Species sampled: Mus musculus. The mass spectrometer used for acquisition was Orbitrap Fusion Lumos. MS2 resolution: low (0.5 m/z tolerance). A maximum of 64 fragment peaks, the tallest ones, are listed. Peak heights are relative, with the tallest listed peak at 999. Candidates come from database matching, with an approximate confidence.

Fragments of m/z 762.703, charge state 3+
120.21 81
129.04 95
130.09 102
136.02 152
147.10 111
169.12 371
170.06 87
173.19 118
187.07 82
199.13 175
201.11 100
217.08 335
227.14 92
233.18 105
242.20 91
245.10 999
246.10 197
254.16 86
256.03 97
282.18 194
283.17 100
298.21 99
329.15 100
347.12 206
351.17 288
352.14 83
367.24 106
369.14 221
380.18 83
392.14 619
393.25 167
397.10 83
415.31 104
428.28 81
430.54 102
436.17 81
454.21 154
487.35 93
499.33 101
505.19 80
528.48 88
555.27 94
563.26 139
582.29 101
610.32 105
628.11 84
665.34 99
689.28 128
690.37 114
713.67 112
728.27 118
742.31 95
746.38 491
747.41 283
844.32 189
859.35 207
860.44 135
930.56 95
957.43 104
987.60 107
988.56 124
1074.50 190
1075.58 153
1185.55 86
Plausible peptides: {"DEFLPALSLQSGALGGS(ph)SESLK": "95%", "DEFLPALSLQSGALGGSS(ph)ESLK": "5%"}
PTMs: phosphorylation on S17; Molecular formula: C96H157N24O38P; Calculated mass: 2285.0828 Da; Explained intensity: 54%; Bonds covered: 8 of 21; Source protein: Ankyrin-2 (Ank2, Q8C8R3); Residues: 2148-2169; Taxon: Mus musculus; Measured neutral mass: 2285.087 Da; Residues whose order the peaks leave open: D1-E2, P5-A13, G15-S17, S18-E19, S20-L21
Fragment assignments for the first candidate: 147.10 -> y1, 347.12 -> y3, 563.26 -> y5, 282.18 -> y5++, 844.32 -> y8, 957.43 -> y9, 245.10 -> b2, 392.14 -> b3, 505.19 -> b4, 665.34 -> b13++, 129.04 -> y1-H2O, 130.09 -> y1-NH3, 242.20 -> y2-H2O, 329.15 -> y3-H2O, 689.28 -> y7-H3PO4, 746.38 -> y8-H3PO4, 859.35 -> y9-H3PO4, 930.56 -> y10-H3PO4, 1074.50 -> y12-H3PO4, 217.08 -> a2, 120.21 -> imm(F), 393.25 -> b3 isotope, 747.41 -> y8-H3PO4 isotope, 860.44 -> y9-H3PO4 isotope, 1075.58 -> y12-H3PO4 isotope